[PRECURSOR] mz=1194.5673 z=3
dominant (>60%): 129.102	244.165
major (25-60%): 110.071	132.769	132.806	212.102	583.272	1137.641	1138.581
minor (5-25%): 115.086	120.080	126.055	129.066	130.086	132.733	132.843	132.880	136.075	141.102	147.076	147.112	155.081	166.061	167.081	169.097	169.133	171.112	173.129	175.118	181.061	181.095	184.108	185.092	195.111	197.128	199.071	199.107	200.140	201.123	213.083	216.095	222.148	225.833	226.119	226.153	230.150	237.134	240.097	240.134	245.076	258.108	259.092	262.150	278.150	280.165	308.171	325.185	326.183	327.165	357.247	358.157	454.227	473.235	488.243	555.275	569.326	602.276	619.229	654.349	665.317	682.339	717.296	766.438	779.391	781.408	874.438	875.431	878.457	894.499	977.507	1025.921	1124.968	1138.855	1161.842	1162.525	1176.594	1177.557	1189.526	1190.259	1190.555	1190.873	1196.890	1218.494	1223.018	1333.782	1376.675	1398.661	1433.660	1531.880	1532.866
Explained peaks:
y_1: 147.11
y_2: 244.17
y_3: 357.25
y_10: 1137.64
y_10++: 569.33
y_12: 1333.78
y_14: 1531.88
y_14++: 766.44
b_2: 216.10
b_4: 473.24
b_5: 602.28
b_6: 717.30
b_10: 1218.49
b_17++: 1025.92
b_19++: 1124.97
b_21++: 1223.02
y_1-H2O: 129.10
y_1-NH3: 130.09
y_2-H2O: 226.15
b_2-NH3: 199.07
b_3-H2O: 326.18
b_3-NH3: 327.17
internal PNI: 325.19
internal EDL: 358.16
internal PNIE: 454.23
internal PNIEE: 583.27
internal PNIEEV: 682.34
Proposed peptide: SQKEEDEQEDLTKDMEDPTPVPNIEEVVLPK
Probability correct: 90%
Precursor error: -5.0 ppm
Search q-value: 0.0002
Source protein: SWI/SNF complex subunit SMARCC1 (SMARCC1, Q92922)
Observed mass: 3580.680 Da
Residues the ladder does not order: S1-Q2, K3-E4, E7-D10, L11-D17, P18-T19, P20-V21, P22-V28

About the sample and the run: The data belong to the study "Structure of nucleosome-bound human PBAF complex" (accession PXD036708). Species sampled: Homo sapiens. Digestion was done with trypsin. Acquired on Q Exactive with HCD.